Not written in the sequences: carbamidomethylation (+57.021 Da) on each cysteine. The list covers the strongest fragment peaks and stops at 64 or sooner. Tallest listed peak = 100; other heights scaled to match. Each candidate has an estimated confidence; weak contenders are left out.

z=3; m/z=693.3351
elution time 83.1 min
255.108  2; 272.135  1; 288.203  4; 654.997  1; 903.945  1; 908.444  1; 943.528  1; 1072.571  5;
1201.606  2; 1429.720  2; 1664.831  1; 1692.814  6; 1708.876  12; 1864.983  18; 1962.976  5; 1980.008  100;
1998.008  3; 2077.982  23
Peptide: DRPLS(ph)VEEERELQELR
Match confidence: good
Alternative assignments: none
PTMs: phosphorylation on S5
Elemental formula: C83H141N26O34P
Theoretical neutral mass: 2076.9841 Da
Precursor mass error: -0.3 ppm
Termini: one end was not made by the enzyme
Order not fixed by the main ion series: P3-S5, V6-E7, R10-E14, L15-R16
Explained peaks: b2-NH3+ 255.108; b2+ 272.135; y2+ 288.203; y14++ 903.945; b8-H3PO4+ 908.444; y7+ 943.528; y8+ 1072.571; y9+ 1201.606; y11+ 1429.720; b14-H3PO4+ 1692.814; y14-H3PO4+ 1708.876; y15-H3PO4+ 1864.983; y15+ 1962.976; p+ 2077.982

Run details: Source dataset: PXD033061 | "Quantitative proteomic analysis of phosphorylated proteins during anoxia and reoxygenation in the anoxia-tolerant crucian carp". Organism: Carassius carassius. Sample conditions: material: brain; extract: phosphopeptides (TiO2 enrichment). Proteolytic enzyme: trypsin. Data were collected on Q Exactive.